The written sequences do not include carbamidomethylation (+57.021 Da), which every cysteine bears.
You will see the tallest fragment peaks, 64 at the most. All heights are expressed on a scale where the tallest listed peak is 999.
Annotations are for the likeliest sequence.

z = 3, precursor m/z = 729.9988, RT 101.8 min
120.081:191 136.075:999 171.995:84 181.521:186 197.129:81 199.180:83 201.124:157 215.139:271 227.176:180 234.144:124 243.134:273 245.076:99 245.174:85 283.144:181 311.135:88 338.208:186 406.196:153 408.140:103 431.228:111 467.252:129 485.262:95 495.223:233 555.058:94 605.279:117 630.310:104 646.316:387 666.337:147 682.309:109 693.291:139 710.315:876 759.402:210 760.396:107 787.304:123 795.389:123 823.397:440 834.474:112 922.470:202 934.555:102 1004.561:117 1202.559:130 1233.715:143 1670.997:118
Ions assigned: 234.144 y_2 +SK; 495.223 y_4 +NM(+15.99); 710.315 y_6 +SQ; 823.397 y_7 +L; 243.134 b_2 +EL; 485.262 b_4 +IE; 795.389 b_6 +YF; 431.228 y_4-CH4SO; 605.279 y_5-H2O; 646.316 y_6-CH4SO; 693.291 y_6-NH3; 759.402 y_7-CH4SO; 338.208 b_3-H2O; 467.252 b_4-H2O; 630.310 b_5-H2O; 215.139 a_2; 199.180 internal LI-CO; 201.124 internal LS; 227.176 internal LI; 245.076 internal DE; 406.196 internal IEY; 408.140 internal YDE; 120.081 imm. F; 136.075 imm. Y
Proposed peptides:
#1 ELIEYFYDEYLSQNM(+15.99)SK	0.90
Modified residues: oxidation on M15
Elemental formula: C99H142N20O34S
Intensity explained: 72%
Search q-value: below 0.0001
Taxon: Toxoplasma gondii
Neutral mass: 2186.975 Da
Stretches of unproven order: E1-L2, I3-E4, Y5-F6, Y7-Y10, S12-Q13, N14-M15, S16-K17

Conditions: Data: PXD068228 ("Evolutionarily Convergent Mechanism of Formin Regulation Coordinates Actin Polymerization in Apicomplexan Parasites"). Sample from Toxoplasma gondii ME49. Sample details: strain: ME49; extract: in-gel tryptic digest. Digestion of the proteins employed trypsin. Recorded on Orbitrap Eclipse.